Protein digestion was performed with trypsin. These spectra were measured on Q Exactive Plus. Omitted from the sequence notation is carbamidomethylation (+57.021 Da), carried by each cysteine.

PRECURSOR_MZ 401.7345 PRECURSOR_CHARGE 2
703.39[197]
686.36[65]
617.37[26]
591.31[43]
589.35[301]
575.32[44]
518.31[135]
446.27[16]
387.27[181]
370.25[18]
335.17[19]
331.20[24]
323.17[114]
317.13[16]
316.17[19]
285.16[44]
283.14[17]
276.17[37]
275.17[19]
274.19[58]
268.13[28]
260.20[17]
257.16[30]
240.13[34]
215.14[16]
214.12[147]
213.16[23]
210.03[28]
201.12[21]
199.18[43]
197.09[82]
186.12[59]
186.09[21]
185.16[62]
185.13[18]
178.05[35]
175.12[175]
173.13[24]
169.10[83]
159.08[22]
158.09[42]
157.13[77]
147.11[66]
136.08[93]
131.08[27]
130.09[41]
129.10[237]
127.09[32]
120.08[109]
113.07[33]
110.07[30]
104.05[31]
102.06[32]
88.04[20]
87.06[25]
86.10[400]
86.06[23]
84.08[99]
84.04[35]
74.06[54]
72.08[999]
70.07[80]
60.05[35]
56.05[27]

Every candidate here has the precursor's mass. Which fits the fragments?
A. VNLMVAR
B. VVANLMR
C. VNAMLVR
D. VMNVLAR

Chosen: C (VNAMLVR).

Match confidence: 99%
Annotation:
imm V	72.08
imm L/I	86.10
imm N	87.06
imm M	104.05
y1-NH3	158.09
y1	175.12
internal LV-CO	185.16
internal NA	186.09
a2	186.12
b2-NH3	197.09
internal LV	213.16
b2	214.12
a3	257.16
b3-NH3	268.13
y2	274.19
b3	285.16
internal AML	316.17
internal NAM	317.13
y3-NH3	370.25
y3	387.27
y4	518.31
y5	589.35
y6-NH3	686.36
y6	703.39